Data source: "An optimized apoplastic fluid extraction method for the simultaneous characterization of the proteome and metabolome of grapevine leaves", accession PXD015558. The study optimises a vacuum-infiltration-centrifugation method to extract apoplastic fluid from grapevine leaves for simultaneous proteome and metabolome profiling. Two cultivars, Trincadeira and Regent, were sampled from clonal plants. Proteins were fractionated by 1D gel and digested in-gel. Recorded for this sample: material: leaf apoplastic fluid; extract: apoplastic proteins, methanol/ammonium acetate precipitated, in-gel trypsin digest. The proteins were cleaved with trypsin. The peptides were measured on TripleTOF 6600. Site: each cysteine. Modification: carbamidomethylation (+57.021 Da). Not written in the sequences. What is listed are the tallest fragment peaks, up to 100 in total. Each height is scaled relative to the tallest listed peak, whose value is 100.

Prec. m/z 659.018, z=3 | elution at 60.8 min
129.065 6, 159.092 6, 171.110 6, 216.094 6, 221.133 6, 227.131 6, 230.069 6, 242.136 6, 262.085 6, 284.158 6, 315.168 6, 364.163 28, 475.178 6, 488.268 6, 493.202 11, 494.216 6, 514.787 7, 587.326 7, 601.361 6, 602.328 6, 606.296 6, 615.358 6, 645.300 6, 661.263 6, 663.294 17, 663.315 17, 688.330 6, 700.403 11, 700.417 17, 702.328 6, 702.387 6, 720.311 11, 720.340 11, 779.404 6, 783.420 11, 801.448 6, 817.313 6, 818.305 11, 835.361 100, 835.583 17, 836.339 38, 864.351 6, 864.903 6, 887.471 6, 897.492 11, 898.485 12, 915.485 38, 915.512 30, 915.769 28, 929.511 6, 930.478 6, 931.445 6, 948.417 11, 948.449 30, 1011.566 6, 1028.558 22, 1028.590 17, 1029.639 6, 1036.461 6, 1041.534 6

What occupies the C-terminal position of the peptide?
Lysine [K].

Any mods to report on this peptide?
No, none to report.

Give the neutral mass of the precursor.
1974.032 Da, i.e. (m/z − 1.00728) × 3.

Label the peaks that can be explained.
915.485 b9 | 364.163 y3 | 663.315 y6 | 1028.590 b10 | 898.485 b9-17 | 493.202 y4 | 700.403 b7 | 720.340 y7 | 783.420 b8-18 | 897.492 b9-18 | 587.326 b6 | 606.296 y5 | 645.300 y6-18 | 702.328 y7-18 | 801.448 b8 | 929.511 y18-18(2+) | 1011.566 b10-17

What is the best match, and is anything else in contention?
VPGYGLITNIINGGIECGK - firm, 99%

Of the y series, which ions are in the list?
y3, y4, y5, y6 and y7.